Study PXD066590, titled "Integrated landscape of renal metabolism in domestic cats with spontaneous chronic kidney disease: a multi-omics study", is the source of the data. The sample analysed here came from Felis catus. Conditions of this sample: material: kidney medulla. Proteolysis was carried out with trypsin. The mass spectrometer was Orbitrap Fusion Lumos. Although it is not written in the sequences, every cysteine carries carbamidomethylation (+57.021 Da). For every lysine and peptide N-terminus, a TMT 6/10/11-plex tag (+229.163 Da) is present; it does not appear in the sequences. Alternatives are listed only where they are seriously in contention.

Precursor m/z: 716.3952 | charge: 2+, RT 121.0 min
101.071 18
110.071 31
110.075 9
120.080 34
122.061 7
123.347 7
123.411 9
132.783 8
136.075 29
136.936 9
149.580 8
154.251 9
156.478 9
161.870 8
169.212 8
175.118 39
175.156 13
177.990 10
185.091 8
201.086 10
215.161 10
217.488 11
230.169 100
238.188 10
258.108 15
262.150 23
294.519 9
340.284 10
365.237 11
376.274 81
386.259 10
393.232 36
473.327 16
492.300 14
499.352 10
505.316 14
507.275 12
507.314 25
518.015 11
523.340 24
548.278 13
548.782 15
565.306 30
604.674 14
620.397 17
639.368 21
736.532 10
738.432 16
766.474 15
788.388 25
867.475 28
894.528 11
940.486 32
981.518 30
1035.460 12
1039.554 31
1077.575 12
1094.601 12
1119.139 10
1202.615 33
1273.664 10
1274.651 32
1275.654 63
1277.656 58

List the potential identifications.
YVFVENLYR (0.99)

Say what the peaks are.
[(230.169, "whole tag"), (175.118, "y_1"), (393.232, "b_1"), (120.080, "immonium F"), (940.486, "y_7"), (1039.554, "y_8"), (981.518, "b_6"), (565.306, "y_4"), (136.075, "immonium Y"), (867.475, "b_5"), (639.368, "b_3"), (738.432, "b_4"), (492.300, "b_2"), (548.278, "y_4-NH3"), (1094.601, "b_7"), (1077.575, "b_7-NH3"), (365.237, "a_1")]

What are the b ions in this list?
b1, b2, b3, b4, b5, b6 and b7.